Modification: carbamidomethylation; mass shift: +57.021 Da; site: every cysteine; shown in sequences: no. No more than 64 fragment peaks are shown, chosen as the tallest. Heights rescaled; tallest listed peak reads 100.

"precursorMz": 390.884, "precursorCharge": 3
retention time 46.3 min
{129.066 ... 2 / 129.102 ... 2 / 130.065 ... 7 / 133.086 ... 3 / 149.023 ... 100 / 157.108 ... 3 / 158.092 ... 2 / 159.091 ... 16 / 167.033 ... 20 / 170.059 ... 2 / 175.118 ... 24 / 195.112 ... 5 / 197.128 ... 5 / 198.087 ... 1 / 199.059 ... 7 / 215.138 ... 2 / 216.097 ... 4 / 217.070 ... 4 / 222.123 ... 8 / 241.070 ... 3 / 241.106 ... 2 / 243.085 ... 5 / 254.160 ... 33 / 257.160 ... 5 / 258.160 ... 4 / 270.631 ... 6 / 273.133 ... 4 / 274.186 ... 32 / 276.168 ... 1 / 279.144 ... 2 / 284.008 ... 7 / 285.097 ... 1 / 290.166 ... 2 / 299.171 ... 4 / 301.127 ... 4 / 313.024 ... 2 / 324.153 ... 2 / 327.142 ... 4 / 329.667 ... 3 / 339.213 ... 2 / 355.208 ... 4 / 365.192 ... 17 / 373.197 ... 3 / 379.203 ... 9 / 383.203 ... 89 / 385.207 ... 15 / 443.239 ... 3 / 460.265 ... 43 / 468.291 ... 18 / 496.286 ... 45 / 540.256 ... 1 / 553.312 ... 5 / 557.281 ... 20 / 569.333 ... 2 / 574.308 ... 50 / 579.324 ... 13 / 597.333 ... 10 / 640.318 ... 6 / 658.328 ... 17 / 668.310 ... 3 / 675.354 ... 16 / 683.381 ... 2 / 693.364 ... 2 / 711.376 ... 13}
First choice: RPEITNWVR - 99%
Modified residues: none
Elemental formula: C52H83N17O14
Theoretical neutral mass: 1169.6305 Da
Intensity explained: 71%
Source protein: Serine/threonine-protein kinase ULK4 (ULK4, Q96C45)
Residues: 40-48
Protein's organism: Homo sapiens
Assigned peaks: y1 at 175.118; y2 at 274.186; y3 at 460.265; y4 at 574.308; y5 at 675.354; b2 at 254.160; b3 at 383.203; b4 at 496.286; b5 at 597.333; b5^2+ at 299.171; b6 at 711.376; y1-18 at 157.108; y1-17 at 158.092; y2-17 at 257.160; y3-17 at 443.239; y3-17^2+ at 222.123; y4-17 at 557.281; y4-17^2+ at 279.144; y5-17 at 658.328; y5-17^2+ at 329.667; b3-18 at 365.192; b5-18 at 579.324; b5-18^2+ at 290.166; b6-18 at 693.364; a3 at 355.208; a4 at 468.291; a6 at 683.381; p-17^3+ at 385.207; int IT-18 at 197.128; int TN-18 at 198.087; int IT at 215.138; int TN at 216.097; int NW-28 at 273.133; int NW at 301.127; Imm-W at 159.091

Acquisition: Sample: Homo sapiens. Protein cleavage by trypsin. Fragmentation | HCD.